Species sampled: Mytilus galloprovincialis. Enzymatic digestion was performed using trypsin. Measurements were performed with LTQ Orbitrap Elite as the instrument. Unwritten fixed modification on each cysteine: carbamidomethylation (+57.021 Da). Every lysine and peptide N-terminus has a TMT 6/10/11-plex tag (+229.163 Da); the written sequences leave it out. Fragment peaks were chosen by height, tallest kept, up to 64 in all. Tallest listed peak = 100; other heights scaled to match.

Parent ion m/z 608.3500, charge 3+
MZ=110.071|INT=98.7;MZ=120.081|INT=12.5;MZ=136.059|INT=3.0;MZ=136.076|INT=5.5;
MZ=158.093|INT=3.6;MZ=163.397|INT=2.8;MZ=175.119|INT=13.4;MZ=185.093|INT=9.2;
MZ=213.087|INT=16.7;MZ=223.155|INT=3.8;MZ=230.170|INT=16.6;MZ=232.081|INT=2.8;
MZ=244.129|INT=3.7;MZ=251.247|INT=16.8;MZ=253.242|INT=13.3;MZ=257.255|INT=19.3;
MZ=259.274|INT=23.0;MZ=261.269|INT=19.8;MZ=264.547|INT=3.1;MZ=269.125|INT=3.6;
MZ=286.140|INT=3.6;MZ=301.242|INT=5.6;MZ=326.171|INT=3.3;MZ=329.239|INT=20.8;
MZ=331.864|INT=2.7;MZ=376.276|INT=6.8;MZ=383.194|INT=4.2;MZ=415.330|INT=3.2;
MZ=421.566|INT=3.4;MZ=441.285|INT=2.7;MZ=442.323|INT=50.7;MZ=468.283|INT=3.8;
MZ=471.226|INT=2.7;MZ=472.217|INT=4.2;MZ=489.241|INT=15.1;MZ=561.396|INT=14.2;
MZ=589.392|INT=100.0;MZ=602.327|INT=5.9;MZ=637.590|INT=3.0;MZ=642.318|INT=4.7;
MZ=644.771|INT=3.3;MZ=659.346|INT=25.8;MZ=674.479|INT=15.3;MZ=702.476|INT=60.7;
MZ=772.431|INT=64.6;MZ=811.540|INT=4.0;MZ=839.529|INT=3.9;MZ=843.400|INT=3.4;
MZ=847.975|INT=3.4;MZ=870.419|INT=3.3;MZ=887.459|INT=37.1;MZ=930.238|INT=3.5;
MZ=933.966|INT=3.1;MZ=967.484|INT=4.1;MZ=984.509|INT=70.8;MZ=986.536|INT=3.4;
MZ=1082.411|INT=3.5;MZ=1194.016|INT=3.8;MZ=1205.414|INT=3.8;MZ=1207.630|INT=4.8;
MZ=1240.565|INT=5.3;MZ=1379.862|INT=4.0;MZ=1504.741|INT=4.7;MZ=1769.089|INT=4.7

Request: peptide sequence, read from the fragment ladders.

The precursor's neutral mass is 1822.028 Da, given m/z 608.3500 and charge 3+.

y series, read from the C-terminus, starting from water plus a proton (19.018):
y1 175.119: +156.101 = R
y(n) 489.241: +314.122 = a gap, perhaps Q + W
y(n) 602.327: +113.086 = L/I
y(n) 659.346: +57.019 = G
y(n) 772.431: +113.085 = L/I
y(n) 887.459: +115.028 = D
y(n) 984.509: +97.050 = P
From the last y ion to the whole peptide (MH+): 838.53 = a stretch of undetermined residues

b series, N-terminal end first, starting from the mass of a proton (1.007):
b1 329.239: +328.232 = V with the terminal +229.16
b2 442.323: +113.084 = L/I
b3 589.392: +147.069 = F
b4 702.476: +113.084 = L/I
b5 839.529: +137.053 = H

Sequence with mass gaps: VLFLHPDLGL[gap 314.122]R. L is written for L/I.

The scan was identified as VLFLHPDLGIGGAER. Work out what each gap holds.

GGAE weighs 314.123, for the gap of 314.122.
Its calculated mass is 1822.030 Da, and the precursor gives 1822.028.

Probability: 99%
Fragment assignments: 175.119 is y1 +R; 489.241 is y5; 602.327 is y6 +I; 659.346 is y7 +G; 772.431 is y8 +L; 887.459 is y9 +D; 984.509 is y10 +P; 329.239 is b1 +V; 442.323 is b2 +L; 589.392 is b3 +F; 702.476 is b4 +L; 839.529 is b5 +H; 158.093 is y1-17; 471.226 is y5-18; 472.217 is y5-17; 642.318 is y7-17; 967.484 is y10-17; 301.242 is a1; 561.396 is a3; 674.479 is a4; 811.540 is a5; 185.093 is int. PD-28; 213.087 is int. PD; 286.140 is int. DLG; 326.171 is int. PDL; 383.194 is int. PDLG; 110.071 is imm H; 120.081 is imm F; 230.170 is whole tag